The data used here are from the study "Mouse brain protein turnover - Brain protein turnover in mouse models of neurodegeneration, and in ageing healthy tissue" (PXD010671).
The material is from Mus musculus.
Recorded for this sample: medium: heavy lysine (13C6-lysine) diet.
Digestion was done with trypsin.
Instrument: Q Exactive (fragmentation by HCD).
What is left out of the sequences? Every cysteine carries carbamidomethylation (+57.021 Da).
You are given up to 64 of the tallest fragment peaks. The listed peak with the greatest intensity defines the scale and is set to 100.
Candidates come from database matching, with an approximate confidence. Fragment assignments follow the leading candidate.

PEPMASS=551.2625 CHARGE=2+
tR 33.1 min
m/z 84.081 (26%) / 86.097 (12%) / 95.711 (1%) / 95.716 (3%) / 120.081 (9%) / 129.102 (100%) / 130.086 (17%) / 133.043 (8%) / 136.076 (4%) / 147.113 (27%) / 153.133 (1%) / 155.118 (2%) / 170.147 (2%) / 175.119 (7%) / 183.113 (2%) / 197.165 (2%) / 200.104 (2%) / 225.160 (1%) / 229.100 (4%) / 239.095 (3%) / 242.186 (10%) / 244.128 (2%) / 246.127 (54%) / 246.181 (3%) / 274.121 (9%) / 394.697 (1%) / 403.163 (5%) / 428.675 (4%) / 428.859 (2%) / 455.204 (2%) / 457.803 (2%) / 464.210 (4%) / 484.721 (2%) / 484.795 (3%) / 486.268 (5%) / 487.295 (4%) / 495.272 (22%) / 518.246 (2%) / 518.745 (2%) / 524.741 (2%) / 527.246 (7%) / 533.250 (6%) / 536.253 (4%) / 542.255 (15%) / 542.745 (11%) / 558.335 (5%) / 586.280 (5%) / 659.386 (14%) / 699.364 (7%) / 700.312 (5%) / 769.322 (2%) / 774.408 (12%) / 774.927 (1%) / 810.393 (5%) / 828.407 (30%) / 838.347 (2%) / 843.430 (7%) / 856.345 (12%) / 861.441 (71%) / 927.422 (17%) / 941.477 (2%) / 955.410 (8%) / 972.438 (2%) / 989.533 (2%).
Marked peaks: none made
Candidates: no confident match